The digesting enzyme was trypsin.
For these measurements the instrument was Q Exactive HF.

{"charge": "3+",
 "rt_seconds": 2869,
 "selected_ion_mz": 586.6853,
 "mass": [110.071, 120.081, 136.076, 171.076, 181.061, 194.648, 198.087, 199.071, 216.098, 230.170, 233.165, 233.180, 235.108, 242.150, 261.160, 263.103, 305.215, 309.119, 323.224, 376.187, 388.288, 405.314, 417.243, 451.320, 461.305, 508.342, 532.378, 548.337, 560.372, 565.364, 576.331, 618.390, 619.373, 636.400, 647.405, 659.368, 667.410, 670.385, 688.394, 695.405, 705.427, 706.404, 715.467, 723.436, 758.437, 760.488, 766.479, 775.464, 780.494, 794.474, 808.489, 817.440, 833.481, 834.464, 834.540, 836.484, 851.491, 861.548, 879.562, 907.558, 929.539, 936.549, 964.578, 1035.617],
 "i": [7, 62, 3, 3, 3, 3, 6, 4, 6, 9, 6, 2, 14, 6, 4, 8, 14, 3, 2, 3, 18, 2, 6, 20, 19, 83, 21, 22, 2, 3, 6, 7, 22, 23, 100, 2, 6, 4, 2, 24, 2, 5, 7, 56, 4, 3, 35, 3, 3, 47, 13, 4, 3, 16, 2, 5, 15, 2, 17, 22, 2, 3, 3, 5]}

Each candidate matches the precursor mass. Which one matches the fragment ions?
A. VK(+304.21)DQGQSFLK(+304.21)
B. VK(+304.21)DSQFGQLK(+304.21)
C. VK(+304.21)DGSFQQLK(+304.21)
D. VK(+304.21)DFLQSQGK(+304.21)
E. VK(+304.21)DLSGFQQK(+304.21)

Option D: VK(+304.21)DFLQSQGK(+304.21). For the b and y ions, the match counts are 4 for A, 3 for B, 3 for C, 11 for D and 4 for E.

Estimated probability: 0.99
Interpreted peaks:
- 120.081: imm(F)
- 198.087: QS-H2O internal
- 216.098: QS internal
- 233.165: FL-CO internal
- 235.108: DF-CO internal
- 242.150: LQ internal
- 261.160: FL internal
- 263.103: DF internal
- 305.215: cleaved tag
- 376.187: DFL internal
- 417.243: y5-H2O 2+
- 451.320: y1
- 508.342: y2
- 532.378: b2
- 548.337: K(+304.21)D internal
- 618.390: y3-H2O
- 619.373: y3-NH3
- 636.400: y3
- 647.405: b3
- 695.405: K(+304.21)DF internal
- 705.427: y4-H2O
- 706.404: y4-NH3
- 723.436: y4
- 766.479: a4
- 794.474: b4
- 808.489: K(+304.21)DFL internal
- 833.481: y5-H2O
- 834.464: y5-NH3
- 851.491: y5
- 879.562: a5
- 907.558: b5
- 964.578: y6
- 1035.617: b6